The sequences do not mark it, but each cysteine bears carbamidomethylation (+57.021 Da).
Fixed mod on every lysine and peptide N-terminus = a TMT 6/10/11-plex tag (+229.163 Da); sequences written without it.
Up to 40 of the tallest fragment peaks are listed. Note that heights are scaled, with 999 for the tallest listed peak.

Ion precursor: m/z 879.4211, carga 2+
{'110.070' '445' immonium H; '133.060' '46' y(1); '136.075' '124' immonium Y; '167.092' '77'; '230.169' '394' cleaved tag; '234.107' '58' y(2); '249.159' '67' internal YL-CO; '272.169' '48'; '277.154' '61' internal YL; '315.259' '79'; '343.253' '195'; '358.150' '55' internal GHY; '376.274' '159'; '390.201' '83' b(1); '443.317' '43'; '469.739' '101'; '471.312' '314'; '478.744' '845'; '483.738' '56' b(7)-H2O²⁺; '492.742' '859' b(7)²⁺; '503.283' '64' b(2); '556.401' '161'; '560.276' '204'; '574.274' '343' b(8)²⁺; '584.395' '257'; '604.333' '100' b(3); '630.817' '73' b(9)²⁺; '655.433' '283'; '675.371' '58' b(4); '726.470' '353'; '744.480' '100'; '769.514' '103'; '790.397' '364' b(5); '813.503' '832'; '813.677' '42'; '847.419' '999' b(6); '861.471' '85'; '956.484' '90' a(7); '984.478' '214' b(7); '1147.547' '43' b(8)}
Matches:
- CLTADGHYLYTTN, almost certain
PTMs: only the fixed ones
Elemental formula: C74[13C]4H117N18[15N]O25S
Precursor error: -1.0 ppm
Intensity explained: 52%
Bond coverage: 11 of 12
Measured neutral mass: 1756.828 Da
Stretches of unproven order: Y10-T11

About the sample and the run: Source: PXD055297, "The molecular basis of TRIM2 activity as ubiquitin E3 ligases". Organisms in this study: Homo sapiens and Mus musculus. Sample details: method: TMT isobaric labelling, high pH reversed-phase fractionation, nanoLC-MS/MS DDA; fraction: fraction 10. The proteins had been digested by trypsin. Fragmentation | HCD.